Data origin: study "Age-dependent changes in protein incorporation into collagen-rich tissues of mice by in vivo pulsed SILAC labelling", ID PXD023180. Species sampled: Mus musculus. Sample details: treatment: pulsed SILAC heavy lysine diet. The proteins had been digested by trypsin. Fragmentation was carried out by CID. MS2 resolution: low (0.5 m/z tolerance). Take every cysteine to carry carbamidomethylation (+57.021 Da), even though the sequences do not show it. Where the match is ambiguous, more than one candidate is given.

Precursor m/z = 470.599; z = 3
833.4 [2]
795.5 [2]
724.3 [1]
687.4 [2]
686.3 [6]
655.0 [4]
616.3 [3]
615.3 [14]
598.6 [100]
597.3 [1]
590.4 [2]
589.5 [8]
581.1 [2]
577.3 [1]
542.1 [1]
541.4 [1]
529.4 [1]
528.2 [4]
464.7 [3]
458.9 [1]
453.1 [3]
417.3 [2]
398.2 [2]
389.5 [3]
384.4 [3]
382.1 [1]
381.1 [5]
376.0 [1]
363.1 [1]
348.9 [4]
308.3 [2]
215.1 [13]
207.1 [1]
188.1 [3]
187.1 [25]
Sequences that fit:
1) TLNNK(+6)FASFIDK(+6) (confident)
Modified residues: a heavy SILAC label on K5 and a heavy SILAC label on K12
Chemical formula: C52[13C]12H100N16O19
Calculated mass: 1408.7753 Da
Matched intensity: 84%
Cleavages seen: 7 of 11
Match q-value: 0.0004
Observed mass: 1408.775 Da
Matched peaks:
598.6	y10++
187.1	a2
615.3	y5
215.1	b2
589.5	y10-H2O++
686.3	y6
381.1	y3
528.2	y4
655.0	y11++
616.3	y5 13C
464.7	precursor-H2O+++
687.4	y6 13C
833.4	y7
382.1	y3 13C
529.4	y4 13C